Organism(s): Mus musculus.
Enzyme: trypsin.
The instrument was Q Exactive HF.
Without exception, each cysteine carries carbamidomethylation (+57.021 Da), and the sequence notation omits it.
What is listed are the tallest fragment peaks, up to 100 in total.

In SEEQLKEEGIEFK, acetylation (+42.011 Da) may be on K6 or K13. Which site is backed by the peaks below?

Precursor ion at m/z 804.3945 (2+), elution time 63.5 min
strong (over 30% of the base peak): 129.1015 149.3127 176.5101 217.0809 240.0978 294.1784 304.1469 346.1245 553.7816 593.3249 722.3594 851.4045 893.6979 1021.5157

What is seen for y2 at 294.1784, y6 at 722.3594 and y7 at 851.4045 fits K6 and does not fit K13. It sits on K6: SEEQLK[Acetyl]EEGIEFK.

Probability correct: 99%
Fragment assignments:
| m/z | ion |
|---|---|
| 129.1015 | y1-H2O |
| 217.0809 | b2 |
| 294.1784 | y2 |
| 346.1245 | b3 |
| 593.3249 | y5 |
| 722.3594 | y6 |
| 851.4045 | y7 |
| 1021.5157 | y8 |